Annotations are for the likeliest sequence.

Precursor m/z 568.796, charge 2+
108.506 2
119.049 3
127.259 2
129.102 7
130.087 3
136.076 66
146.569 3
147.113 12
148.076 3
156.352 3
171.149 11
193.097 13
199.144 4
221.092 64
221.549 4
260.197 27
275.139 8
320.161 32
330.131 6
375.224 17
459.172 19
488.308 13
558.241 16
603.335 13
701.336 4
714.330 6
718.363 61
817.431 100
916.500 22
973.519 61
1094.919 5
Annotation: y1 147.113, y2 260.197, y3 375.224, y4 488.308, y5 603.335, y6 718.363, y7 817.431, y8 916.500, y9 973.519, b2 221.092, b3 320.161, y1-H2O 129.102, y1-NH3 130.087, y6-NH3 701.336, a2 193.097, VV-CO internal 171.149, VV internal 199.144, VDD internal 330.131, DDID internal 459.172, imm Y 136.076
Suggested sequence: YGVVDDIDIK [0.99]
Formula: C51H81N11O18; Calculated monoisotopic mass: 1135.5761 Da; Intensity explained: 91%; Backbone bonds with an ion: 9 of 9; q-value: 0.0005; Protein: RNA-binding protein spenito (nito, Q7KMJ6); Position in protein: 337-346; Taxon: Drosophila melanogaster; Order taken from the database: none

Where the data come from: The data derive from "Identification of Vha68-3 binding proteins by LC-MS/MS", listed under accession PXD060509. Source species: Drosophila melanogaster. The sample: strain: S2 cell line; material: cells; extract: anti-HA immunoprecipitate, in-gel digest. Digestion was done with trypsin. Data were collected on Orbitrap Fusion Lumos. Processing: isotope clusters collapsed and converted to charge 1; other peaks left as measured.